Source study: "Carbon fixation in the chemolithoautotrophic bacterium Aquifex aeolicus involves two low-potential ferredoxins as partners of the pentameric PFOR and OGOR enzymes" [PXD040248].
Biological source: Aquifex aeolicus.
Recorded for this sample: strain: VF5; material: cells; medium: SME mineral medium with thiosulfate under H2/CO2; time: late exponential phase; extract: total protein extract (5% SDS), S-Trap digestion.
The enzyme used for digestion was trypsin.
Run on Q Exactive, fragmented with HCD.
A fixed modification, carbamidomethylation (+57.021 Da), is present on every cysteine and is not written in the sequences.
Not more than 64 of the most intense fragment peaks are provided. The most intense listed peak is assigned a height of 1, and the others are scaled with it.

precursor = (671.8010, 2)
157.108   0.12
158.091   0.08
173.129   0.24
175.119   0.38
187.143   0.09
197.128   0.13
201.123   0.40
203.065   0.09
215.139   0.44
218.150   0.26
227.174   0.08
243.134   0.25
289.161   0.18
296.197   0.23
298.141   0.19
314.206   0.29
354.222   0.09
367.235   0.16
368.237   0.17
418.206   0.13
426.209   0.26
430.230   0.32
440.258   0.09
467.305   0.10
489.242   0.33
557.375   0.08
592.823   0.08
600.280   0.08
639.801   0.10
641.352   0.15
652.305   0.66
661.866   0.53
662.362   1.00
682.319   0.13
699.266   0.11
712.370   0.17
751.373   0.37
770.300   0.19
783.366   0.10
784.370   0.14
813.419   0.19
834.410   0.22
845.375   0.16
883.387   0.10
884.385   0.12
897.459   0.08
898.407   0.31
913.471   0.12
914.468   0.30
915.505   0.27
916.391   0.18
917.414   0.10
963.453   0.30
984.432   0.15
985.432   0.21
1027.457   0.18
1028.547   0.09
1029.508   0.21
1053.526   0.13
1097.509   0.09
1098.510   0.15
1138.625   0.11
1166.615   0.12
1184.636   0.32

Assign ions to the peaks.
652.305 y5
175.119 y1
751.373 y6
489.242 y4
898.407 y7
963.453 y8-CH4SO
834.410 y7-CH4SO
298.141 b3-H2O
1027.457 y8
289.161 y2
418.206 y3
157.108 y1-H2O
639.801 parent-CH4SO 2+
203.065 b2
158.091 y1-NH3

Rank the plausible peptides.
DSIEM(+15.99)VYAENR (near certain)

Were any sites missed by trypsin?
No, none.

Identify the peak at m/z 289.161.
m/z 289.161 = y2; the last 2 residues (NR), charge 1+.

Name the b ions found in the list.
b2.